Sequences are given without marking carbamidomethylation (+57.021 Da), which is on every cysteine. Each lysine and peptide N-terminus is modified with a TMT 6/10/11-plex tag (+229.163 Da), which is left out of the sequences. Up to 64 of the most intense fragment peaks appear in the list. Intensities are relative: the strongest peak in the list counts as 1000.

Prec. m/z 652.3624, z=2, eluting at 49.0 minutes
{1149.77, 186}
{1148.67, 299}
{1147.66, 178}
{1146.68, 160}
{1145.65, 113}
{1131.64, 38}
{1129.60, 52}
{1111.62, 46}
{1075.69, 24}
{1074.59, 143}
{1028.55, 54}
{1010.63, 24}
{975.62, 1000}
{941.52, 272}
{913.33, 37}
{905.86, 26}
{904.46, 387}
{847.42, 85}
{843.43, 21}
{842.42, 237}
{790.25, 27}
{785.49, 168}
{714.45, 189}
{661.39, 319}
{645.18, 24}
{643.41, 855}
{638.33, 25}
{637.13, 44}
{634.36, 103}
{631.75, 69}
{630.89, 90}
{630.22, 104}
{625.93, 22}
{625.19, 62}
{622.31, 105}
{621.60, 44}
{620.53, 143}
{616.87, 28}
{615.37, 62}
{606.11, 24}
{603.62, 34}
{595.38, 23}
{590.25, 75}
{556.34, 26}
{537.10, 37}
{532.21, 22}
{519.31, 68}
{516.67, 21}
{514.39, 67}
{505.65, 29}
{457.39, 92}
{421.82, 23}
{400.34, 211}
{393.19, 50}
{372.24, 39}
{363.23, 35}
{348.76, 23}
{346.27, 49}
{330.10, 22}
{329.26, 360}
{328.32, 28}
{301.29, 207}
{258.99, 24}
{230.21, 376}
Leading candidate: VAGGEAAGVSTR
Est. probability: 0.99
Other possibilities: none
Mods: only the fixed ones
Monoisotopic mass: 1302.7095 Da
Mass error: +0.6 ppm
Bond coverage: 11 of 11
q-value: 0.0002
Protein's organism: Paratrimastix pyriformis
Precursor neutral mass: 1302.710 Da
Residues whose order the peaks leave open: none
What each peak is: 301.29 a1+ | 329.26 b1+ | 346.27 y3-NH3+ | 363.23 y3+ | 372.24 a2+ | 400.34 b2+ | 457.39 b3+ | 514.39 b4+ | 519.31 y5+ | 615.37 a5+ | 661.39 y7+ | 714.45 b6+ | 785.49 b7+ | 842.42 b8+ | 843.43 b8+ M+1 | 847.42 y9+ | 904.46 y10+ | 941.52 b9+ | 975.62 y11+ | 1010.63 b10-H2O+ | 1028.55 b10+ | 1111.62 b11-H2O+ | 1129.60 b11+

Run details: Organism of origin: Paratrimastix pyriformis. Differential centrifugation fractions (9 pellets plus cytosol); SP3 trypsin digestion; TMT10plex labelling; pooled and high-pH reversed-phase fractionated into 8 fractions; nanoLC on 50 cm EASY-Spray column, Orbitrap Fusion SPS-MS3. The sample: material: cells; tmt channels: differential centrifugation subcellular fractions (LOPIT). Proteins were proteolysed with trypsin. MS instrument: Orbitrap Fusion | fragmentation: CID. Fragment masses are of low resolution, good to about 0.5 m/z.